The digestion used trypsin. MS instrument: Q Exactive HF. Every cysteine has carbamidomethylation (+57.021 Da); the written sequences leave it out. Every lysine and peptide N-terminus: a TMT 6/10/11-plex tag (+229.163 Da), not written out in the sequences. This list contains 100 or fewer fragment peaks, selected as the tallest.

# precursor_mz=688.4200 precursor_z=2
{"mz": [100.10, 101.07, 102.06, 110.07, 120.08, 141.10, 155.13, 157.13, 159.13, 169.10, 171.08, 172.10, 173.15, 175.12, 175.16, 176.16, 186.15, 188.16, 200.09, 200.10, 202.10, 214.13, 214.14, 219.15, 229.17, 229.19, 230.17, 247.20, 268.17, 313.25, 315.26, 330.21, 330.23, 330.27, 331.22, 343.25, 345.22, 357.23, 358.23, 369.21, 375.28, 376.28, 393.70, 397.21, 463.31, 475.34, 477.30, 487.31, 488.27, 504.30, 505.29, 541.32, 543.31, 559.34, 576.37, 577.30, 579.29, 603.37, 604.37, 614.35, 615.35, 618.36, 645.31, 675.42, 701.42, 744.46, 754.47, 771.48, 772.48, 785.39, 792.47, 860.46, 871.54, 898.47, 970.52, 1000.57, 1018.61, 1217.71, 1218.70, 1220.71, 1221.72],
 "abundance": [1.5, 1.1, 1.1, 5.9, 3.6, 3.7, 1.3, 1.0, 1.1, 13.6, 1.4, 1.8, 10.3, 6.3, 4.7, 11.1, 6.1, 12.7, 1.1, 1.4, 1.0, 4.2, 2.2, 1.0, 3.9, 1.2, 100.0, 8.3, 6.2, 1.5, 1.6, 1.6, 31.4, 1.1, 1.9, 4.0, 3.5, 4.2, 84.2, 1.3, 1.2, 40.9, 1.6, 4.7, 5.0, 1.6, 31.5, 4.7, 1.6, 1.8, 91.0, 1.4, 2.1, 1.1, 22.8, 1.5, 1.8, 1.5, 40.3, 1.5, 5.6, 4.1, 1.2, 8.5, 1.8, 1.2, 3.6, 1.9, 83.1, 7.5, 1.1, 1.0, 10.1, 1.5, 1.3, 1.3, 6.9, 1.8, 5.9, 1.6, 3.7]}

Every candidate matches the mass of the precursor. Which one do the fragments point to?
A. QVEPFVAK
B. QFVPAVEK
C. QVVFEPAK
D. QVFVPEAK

Answer: B
Matched b and y fragment ions: 4 for A, 10 for B, 4 for C and 6 for D.

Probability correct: 90%
Annotation:
101.07,imm Q
102.06,imm E
120.08,imm F
141.10,internal PA-CO
169.10,internal PA
230.17,intact tag
268.17,internal VPA
330.23,a1
358.23,b1
376.28,y1
397.21,internal PAVE
477.30,a2
487.31,y2-H2O
488.27,b2-NH3
505.29,b2
576.37,a3
604.37,b3
675.42,y4
701.42,b4
754.47,y5-H2O
772.48,y5
871.54,y6
1000.57,b7
1018.61,y7